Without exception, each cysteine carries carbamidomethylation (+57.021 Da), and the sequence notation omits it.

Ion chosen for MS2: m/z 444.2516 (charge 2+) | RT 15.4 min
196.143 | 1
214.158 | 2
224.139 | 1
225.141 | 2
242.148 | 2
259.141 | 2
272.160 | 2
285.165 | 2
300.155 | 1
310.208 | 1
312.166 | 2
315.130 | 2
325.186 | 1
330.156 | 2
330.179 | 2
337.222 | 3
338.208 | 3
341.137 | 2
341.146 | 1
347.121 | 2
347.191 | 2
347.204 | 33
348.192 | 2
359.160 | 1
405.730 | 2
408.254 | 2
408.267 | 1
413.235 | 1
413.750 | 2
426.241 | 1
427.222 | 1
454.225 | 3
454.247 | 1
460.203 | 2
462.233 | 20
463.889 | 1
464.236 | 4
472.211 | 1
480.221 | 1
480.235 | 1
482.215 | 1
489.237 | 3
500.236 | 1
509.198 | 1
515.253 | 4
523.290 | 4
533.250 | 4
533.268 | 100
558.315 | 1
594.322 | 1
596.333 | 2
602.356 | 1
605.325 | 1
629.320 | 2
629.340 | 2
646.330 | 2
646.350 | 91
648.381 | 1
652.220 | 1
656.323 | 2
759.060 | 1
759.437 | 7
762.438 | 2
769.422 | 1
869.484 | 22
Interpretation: QIIADATR
How sure: 99%
Modified residues: none
Chemical formula: C37H66N12O13
Theoretical neutral mass: 886.4872 Da
Source protein: Protein-export protein SecB (secB, P0C125)
Protein's organism: Brucella abortus
Neutral mass: 886.489 Da
Residues whose order the peaks leave open: A6-R8
Ions assigned: 214.16 a2, 224.14 b2-H2O, 242.15 b2, 259.14 y2-NH3, 300.16 internal-IAD, 330.18 y3-NH3, 337.22 b3-H2O, 338.21 b3-NH3, 347.20 y3, 408.27 b4-H2O, 462.23 y4, 515.25 y5-H2O, 523.29 b5-H2O, 533.27 y5, 594.32 b6-H2O, 629.32 y6-NH3, 646.35 y6, 759.44 y7

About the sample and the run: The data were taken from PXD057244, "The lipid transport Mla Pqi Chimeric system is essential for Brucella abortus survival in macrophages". Source organism: Brucella abortus. Experimental condition: material: cell lysate; extract: Strep-tag affinity pull-down of MpcA (MagStrep XT beads). Peptides were generated by digestion with trypsin. Analysis was carried out on timsTOF Pro.